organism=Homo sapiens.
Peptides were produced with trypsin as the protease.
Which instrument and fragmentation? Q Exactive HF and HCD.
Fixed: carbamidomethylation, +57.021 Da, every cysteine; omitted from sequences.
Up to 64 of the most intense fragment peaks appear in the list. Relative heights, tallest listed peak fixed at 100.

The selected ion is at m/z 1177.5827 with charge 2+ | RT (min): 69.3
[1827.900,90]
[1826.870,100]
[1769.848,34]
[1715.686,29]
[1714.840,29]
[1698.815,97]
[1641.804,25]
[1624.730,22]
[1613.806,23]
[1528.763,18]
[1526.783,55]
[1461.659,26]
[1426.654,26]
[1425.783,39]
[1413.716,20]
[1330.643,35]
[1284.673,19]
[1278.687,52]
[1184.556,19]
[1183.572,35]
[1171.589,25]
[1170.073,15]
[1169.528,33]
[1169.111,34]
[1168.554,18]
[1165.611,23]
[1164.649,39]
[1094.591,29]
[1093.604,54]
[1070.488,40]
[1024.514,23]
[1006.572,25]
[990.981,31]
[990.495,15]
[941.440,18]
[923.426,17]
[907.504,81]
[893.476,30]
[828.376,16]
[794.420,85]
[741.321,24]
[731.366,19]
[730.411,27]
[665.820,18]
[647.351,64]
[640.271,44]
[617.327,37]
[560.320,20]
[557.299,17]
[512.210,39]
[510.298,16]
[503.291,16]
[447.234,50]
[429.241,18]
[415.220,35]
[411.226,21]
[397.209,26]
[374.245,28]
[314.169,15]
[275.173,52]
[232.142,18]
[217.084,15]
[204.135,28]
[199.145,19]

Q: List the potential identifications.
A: DGTTHQTSLELFMYLNEVAGK
Chance of being right: 99%

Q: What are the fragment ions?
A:
  204.135 y2
  275.173 y3
  374.245 y4
  503.291 y5
  512.210 b5
  617.327 y6
  640.271 b6
  665.820 b12^2+
  730.411 y7
  741.321 b7
  893.476 y8
  923.426 b9-H2O
  941.440 b9
  990.495 y17^2+
  1024.514 y9
  1070.488 b10
  1168.554 prec-H2O^2+
  1171.589 y10
  1183.572 b11
  1284.673 y11
  1330.643 b12
  1413.716 y12
  1461.659 b13
  1526.783 y13
  1613.806 y14
  1624.730 b14
Looks chimeric with: VVDTLGAGDTFNASVIFSLSQGR, 2+, precursor 1177.61. Ions: b2 199.145, y2 232.142, b4 415.220, y4 447.234, y5 560.320, y6 647.351, y7 794.420, y8 907.504, y9 1006.572, y10 1093.604, y11 1164.649, y12 1278.687